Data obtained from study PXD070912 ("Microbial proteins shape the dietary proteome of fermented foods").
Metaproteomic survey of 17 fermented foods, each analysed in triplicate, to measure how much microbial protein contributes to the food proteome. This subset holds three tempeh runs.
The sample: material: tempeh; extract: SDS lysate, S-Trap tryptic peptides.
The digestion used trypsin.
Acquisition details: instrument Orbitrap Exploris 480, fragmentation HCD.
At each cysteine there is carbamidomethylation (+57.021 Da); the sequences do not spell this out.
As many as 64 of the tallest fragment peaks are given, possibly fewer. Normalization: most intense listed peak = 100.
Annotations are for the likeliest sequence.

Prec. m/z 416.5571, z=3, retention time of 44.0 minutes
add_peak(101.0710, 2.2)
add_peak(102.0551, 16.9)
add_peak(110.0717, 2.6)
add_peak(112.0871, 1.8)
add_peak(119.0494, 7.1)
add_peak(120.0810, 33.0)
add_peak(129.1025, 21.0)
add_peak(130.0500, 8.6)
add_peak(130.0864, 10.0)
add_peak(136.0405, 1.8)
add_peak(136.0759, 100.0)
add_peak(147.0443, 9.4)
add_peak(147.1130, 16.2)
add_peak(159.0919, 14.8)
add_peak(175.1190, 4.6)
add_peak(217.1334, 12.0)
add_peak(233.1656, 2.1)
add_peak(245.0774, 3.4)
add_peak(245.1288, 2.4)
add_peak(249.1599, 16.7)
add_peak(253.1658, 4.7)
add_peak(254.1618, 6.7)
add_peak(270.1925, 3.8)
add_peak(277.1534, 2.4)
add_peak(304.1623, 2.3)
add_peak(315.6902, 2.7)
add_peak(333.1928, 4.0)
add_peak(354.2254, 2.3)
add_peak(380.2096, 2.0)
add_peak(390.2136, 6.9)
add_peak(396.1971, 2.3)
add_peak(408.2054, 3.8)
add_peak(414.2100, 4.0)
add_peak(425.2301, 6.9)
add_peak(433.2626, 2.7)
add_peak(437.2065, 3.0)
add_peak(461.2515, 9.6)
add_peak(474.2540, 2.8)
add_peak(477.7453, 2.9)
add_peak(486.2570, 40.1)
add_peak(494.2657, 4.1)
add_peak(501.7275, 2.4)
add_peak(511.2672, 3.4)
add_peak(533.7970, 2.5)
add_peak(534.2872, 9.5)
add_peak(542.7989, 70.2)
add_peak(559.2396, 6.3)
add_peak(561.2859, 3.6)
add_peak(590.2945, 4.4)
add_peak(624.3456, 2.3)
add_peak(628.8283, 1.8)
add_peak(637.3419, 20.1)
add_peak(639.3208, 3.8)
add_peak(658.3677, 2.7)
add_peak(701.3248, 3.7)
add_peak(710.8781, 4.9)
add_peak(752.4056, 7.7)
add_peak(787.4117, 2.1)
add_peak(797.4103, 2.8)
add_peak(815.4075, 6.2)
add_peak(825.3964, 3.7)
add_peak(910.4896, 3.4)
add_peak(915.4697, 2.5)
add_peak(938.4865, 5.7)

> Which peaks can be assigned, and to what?
m/z 147.1130: y1 +K
m/z 333.1928: y2 +W
m/z 390.2136: y3 +G
m/z 461.2515: y4 +A
m/z 590.2945: y5 +E
m/z 815.4075: y7 +PQ
m/z 408.2054: y7^2+
m/z 486.2570: y8^2+ +R
m/z 542.7989: y9^2+ +L
m/z 277.1534: b2 +YL
m/z 217.1334: b3^2+ +R
m/z 658.3677: b5 +PQ
m/z 787.4117: b6 +E
m/z 915.4697: b8 +AG
m/z 129.1025: y1-H2O
m/z 130.0864: y1-NH3
m/z 701.3248: y6-NH3
m/z 477.7453: y8-NH3^2+
m/z 533.7970: y9-H2O^2+
m/z 534.2872: y9-NH3^2+
m/z 249.1599: a2
m/z 254.1618: internal RP
m/z 270.1925: internal LR
m/z 101.0710: imm. Q
m/z 102.0551: imm. E
m/z 112.0871: imm. R-NH3
m/z 136.0759: imm. Y
m/z 159.0919: imm. W

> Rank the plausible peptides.
YLRPQEAGWK, confident, 99%

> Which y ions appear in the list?
y1, y2, y3, y4, y5, y7, y8 and y9.